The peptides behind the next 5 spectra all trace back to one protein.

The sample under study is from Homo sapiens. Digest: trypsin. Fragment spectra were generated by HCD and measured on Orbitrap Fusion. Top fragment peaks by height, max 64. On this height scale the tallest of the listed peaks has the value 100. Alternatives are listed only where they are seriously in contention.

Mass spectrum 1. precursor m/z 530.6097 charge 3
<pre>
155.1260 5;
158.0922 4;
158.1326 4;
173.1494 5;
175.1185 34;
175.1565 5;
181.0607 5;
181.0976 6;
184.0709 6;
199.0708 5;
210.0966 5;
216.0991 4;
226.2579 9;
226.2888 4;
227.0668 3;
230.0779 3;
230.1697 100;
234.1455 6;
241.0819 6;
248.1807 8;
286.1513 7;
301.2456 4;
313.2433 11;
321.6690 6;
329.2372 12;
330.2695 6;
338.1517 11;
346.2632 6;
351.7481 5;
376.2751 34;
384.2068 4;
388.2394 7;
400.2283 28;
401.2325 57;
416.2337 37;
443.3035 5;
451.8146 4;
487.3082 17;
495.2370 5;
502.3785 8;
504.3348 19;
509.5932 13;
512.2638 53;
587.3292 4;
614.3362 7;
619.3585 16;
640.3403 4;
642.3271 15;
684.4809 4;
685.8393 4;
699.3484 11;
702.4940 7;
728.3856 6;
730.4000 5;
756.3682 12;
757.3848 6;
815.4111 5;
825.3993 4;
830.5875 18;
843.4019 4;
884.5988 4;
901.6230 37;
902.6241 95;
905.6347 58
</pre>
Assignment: (+229.16)-GEPEGGSQDQK(+229.16)
Confidence: secure
Explained peaks: 230.1697: intact tag | 376.2751: y1+ | 388.2394: a2+ | 416.2337: b2+ | 487.3082: y2-NH3+ | 504.3348: y2+ | 614.3362: a4+ | 619.3585: y3+ | 642.3271: b4+ | 699.3484: b5+ | 756.3682: b6+ | 815.4111: a7+ | 825.3993: b7-H2O+ | 843.4019: b7+

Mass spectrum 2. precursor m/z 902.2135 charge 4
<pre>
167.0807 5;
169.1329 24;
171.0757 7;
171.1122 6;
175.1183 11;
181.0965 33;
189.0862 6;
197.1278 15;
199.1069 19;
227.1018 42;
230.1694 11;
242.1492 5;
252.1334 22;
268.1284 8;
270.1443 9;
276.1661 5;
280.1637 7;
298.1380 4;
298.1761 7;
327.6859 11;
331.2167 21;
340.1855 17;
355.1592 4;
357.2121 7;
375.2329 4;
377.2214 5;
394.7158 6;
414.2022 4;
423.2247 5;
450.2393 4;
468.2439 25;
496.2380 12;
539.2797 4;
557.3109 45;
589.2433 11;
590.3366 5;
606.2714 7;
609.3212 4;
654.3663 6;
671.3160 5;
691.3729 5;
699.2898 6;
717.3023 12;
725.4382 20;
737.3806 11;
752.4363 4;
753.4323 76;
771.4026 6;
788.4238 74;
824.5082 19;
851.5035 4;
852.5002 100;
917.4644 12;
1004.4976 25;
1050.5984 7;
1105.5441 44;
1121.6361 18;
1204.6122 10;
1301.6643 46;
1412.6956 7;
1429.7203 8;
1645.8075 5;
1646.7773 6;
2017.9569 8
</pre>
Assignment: (+229.16)-TPEPVVPTAPELQPSTSTDQPVTSEPTSQVTR
Confidence: secure
Explained peaks: 169.1329: int. PV-CO | 171.0757: int. ST-H2O | 171.1122: int. PT-CO | 175.1183: y1+ | 181.0965: int. PT-H2O | 189.0862: int. ST | 197.1278: int. PV | 199.1069: int. PT | 227.1018: int. PE | 230.1694: intact tag | 242.1492: int. LQ | 252.1334: int. PTA-H2O | 270.1443: int. PTA | 276.1661: y2+ | 280.1637: int. VPT-H2O | 298.1380: int. APE | 298.1761: int. VPT | 331.2167: b1+ | 340.1855: int. PEL | 375.2329: y3+ | 394.7158: y7++ | 423.2247: int. PEPV | 468.2439: int. PELQ | 496.2380: int. PTAPE | 557.3109: b3+ | 589.2433: int. PSTSTD | 609.3212: int. PTAPEL | 654.3663: b4+ | 691.3729: y6+ | 725.4382: a5+ | 753.4323: b5+ | 771.4026: y7-NH3+ | 788.4238: y7+ | 824.5082: a6+ | 852.5002: b6+ | 917.4644: y8+ | 1004.4976: y9+ | 1050.5984: b8+ | 1105.5441: y10+ | 1121.6361: b9+ | 1204.6122: y11+ | 1301.6643: y12+ | 1412.6956: y13-NH3+ | 1429.7203: y13+ | 1645.8075: y15+ | 2017.9569: y19+

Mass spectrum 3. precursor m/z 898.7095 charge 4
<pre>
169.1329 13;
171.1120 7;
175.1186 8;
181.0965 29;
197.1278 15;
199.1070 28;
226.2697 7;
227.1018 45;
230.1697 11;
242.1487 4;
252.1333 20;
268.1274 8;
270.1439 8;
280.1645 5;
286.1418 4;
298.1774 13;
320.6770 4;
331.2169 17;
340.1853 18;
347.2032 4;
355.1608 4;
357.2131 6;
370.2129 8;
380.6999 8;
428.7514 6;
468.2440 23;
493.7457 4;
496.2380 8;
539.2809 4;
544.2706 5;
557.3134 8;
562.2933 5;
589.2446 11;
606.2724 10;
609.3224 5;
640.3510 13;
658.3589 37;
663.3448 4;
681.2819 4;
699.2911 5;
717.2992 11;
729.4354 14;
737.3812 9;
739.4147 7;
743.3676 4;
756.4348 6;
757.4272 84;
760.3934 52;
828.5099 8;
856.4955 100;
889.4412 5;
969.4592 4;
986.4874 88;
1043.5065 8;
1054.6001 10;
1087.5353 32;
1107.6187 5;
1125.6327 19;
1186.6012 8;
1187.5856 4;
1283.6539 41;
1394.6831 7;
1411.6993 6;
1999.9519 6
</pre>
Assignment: (+229.16)-TPETVVPTAPELQPSTSTDQPVTPEPTSQATR
Confidence: secure
Explained peaks: 169.1329: int. VP-CO | 171.1120: int. PT-CO | 175.1186: y1+ | 181.0965: int. PT-H2O | 197.1278: int. VP | 199.1070: int. PT | 227.1018: int. PE | 230.1697: intact tag | 242.1487: int. LQ | 252.1333: int. PTA-H2O | 270.1439: int. PTA | 280.1645: int. VPT-H2O | 298.1774: int. VPT | 331.2169: b1+ | 340.1853: int. PEL | 347.2032: y3+ | 380.6999: y7++ | 468.2440: int. PELQ | 493.7457: y9++ | 496.2380: int. PTAPE | 544.2706: y10++ | 557.3134: b3+ | 562.2933: y5+ | 589.2446: int. PSTSTD | 609.3224: int. PTAPEL | 640.3510: b4-H2O+ | 658.3589: b4+ | 663.3448: y6+ | 729.4354: a5+ | 739.4147: b5-H2O+ | 743.3676: y7-NH3+ | 757.4272: b5+ | 760.3934: y7+ | 856.4955: b6+ | 889.4412: y8+ | 969.4592: y9-NH3+ | 986.4874: y9+ | 1054.6001: b8+ | 1087.5353: y10+ | 1107.6187: b9-H2O+ | 1125.6327: b9+ | 1186.6012: y11+ | 1283.6539: y12+ | 1394.6831: y13-NH3+ | 1999.9519: y19+

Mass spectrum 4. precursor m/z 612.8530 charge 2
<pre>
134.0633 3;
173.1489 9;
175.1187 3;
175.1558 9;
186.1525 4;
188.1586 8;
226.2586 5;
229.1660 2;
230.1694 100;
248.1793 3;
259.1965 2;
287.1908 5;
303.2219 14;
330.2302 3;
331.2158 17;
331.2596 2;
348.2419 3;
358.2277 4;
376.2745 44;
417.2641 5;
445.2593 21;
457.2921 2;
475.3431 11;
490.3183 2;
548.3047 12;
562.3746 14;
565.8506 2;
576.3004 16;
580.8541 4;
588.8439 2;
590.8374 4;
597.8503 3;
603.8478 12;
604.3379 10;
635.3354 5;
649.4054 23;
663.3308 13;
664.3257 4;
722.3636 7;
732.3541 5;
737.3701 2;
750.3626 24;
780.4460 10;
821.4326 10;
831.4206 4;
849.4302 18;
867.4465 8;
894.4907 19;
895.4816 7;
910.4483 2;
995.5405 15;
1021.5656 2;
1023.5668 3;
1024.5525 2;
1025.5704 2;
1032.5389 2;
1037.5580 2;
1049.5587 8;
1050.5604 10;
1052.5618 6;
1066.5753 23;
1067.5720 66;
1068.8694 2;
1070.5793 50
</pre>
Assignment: (+229.16)-TNMSSVK(+229.16)
Confidence: secure
Explained peaks: 230.1694: intact tag | 303.2219: a1+ | 331.2158: b1+ | 376.2745: y1+ | 417.2641: a2+ | 445.2593: b2+ | 475.3431: y2+ | 548.3047: a3+ | 562.3746: y3+ | 576.3004: b3+ | 603.8478: p-H2O++ | 604.3379: p-NH3++ | 635.3354: a4+ | 649.4054: y4+ | 663.3308: b4+ | 722.3636: a5+ | 732.3541: b5-H2O+ | 750.3626: b5+ | 780.4460: y5+ | 821.4326: a6+ | 831.4206: b6-H2O+ | 849.4302: b6+ | 894.4907: y6+

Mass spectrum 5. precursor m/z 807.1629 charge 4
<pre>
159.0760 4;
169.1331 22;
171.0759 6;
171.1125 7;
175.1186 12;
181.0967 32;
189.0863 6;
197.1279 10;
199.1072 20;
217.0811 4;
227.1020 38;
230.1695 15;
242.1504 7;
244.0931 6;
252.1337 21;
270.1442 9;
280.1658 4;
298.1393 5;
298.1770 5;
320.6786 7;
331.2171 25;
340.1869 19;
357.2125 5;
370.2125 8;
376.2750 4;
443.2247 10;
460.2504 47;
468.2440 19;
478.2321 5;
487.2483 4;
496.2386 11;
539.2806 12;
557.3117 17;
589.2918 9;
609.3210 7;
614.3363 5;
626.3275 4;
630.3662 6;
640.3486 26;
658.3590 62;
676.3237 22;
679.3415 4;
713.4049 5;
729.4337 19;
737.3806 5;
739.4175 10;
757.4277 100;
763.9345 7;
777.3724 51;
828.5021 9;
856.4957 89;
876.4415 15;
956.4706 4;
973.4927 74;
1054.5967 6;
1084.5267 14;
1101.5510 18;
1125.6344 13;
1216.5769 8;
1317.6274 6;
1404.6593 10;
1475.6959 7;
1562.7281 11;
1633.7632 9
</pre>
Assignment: (+229.16)-TPETVVPTAPELQASASTDQPVTSEPTSR
Confidence: secure
Explained peaks: 159.0760: int. AS | 169.1331: int. VP-CO | 171.0759: int. ST-H2O | 171.1125: int. PT-CO | 175.1186: y1+ | 181.0967: int. PT-H2O | 189.0863: int. ST | 197.1279: int. VP | 199.1072: int. PT | 217.0811: int. TD | 227.1020: int. PE | 230.1695: intact tag | 242.1504: int. LQ | 244.0931: int. DQ | 252.1337: int. PTA-H2O | 270.1442: int. PTA | 280.1658: int. VPT-H2O | 298.1393: int. APE | 298.1770: int. VPT | 331.2171: b1+ | 340.1869: int. PEL | 443.2247: y4-NH3+ | 460.2504: y4+ | 468.2440: int. PELQ | 487.2483: y9++ | 496.2386: int. PTAPE | 539.2806: int. PELQA | 557.3117: b3+ | 589.2918: y5+ | 609.3210: int. PTAPEL | 630.3662: a4+ | 640.3486: b4-H2O+ | 658.3590: b4+ | 676.3237: y6+ | 729.4337: a5+ | 739.4175: b5-H2O+ | 757.4277: b5+ | 777.3724: y7+ | 828.5021: a6+ | 856.4957: b6+ | 876.4415: y8+ | 956.4706: y9-NH3+ | 973.4927: y9+ | 1054.5967: b8+ | 1084.5267: y10-NH3+ | 1101.5510: y10+ | 1125.6344: b9+ | 1216.5769: y11+ | 1317.6274: y12+ | 1404.6593: y13+ | 1475.6959: y14+ | 1562.7281: y15+ | 1633.7632: y16+

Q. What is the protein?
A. Mediator of DNA damage checkpoint protein 1 (MDC1, Q14676).